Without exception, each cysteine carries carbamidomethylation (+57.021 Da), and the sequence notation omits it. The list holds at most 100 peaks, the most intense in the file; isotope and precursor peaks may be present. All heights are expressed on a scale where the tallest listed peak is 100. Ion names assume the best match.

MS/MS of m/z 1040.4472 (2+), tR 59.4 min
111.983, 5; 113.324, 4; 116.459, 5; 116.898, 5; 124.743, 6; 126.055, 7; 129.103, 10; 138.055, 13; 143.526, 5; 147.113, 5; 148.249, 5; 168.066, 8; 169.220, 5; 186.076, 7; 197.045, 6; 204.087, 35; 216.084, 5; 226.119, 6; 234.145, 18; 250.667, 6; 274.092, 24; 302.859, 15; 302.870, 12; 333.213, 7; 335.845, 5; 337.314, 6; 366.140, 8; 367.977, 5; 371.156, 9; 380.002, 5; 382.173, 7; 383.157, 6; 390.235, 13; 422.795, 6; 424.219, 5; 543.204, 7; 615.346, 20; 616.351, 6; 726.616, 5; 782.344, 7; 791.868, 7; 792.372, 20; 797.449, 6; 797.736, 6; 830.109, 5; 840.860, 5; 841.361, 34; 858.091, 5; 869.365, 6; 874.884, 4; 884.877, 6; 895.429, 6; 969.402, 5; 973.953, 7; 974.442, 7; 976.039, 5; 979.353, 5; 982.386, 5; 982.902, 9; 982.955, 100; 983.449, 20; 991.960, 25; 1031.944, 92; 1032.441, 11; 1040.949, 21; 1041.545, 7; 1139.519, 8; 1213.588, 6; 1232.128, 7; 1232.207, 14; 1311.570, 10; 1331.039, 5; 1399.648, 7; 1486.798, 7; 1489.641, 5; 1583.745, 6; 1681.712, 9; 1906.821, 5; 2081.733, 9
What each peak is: 147.113 y(1) +K, 234.145 y(2) +S, 333.213 y(3) +V, 390.235 y(4) +G, 615.346 y(6) +PQ, 782.344 y(7) +S[Phospho], 895.429 y(8) +L, 840.860 y(17)(2+), 226.119 b(2) +QP, 129.103 y(1)-H2O, 797.449 y(8)-H3PO4, 791.868 y(17)-H3PO4(2+), 382.173 b(4)-H2O, 383.157 b(4)-NH3, 1031.944 precursor-NH3(2+), 371.156 int. PSGE, 543.204 int. PSGEGD, 616.351 y(6) M+1, 1032.441 precursor-NH3(2+) M+1
Candidates:
1. QPSSPSGEGDGGELS[Phospho]PQGVSK: 90%
Calculated mass: 2078.8794 Da
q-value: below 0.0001
Protein's organism: Homo sapiens
Observed mass: 2078.880 Da
Residues whose order the peaks leave open: Q1-P2, P5-E13, P16-Q17

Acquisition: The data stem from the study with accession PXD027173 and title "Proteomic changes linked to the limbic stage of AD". The sample was prepared from Homo sapiens. Postmortem brain regions affected in the limbic stage of Alzheimer's disease (Braak III-IV) were compared with control brains by global proteomics, acetylation stoichiometry and phosphoproteomics. The regions are total hippocampus, CA1, entorhinal cortex and perirhinal cortex. Only 7 runs are deposited here, all from Alzheimer's disease tissue, mostly phosphoproteome runs. Sample conditions: material: brain tissue, entorhinal cortex; clinical group: Alzheimer's disease (Braak stage III-IV); extract: Fe(III)-IMAC phosphopeptide enrichment. The digesting enzyme was trypsin. Tandem mass spectra were obtained on Q Exactive HF by means of HCD fragmentation.